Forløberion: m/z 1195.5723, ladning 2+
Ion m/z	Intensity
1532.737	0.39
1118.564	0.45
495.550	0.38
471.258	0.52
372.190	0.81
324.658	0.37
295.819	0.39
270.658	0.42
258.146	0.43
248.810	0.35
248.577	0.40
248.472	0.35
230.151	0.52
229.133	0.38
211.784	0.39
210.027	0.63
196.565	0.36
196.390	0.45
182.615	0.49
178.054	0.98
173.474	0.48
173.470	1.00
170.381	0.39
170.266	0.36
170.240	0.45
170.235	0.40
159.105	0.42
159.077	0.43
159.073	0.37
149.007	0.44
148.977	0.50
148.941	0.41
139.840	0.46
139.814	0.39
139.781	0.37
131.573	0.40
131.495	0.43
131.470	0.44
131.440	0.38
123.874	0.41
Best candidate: [Carbamidomethyl]-SINVSGGWAEDVTDDELVEGIK (tentative, 40%); or other (tentative, 60%)
Precursor neutral mass: 2389.130 Da
Peaks accounted for: 1118.564: y10, 1532.737: y14, 258.146: b2, 372.190: b3, 471.258: b4, 230.151: a2

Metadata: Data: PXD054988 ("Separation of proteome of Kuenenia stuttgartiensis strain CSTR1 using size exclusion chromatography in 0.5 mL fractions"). In terms of species, the sample is from Candidatus Kuenenia stuttgartensis. Conditions of this sample: run type: fraction series; strain: CSTR1; material: cell extract; extract: size exclusion fraction F17 (0.5 mL); fraction: F17. The peptides result from digestion with trypsin. Precursors were fragmented using HCD; instrument: Orbitrap Fusion.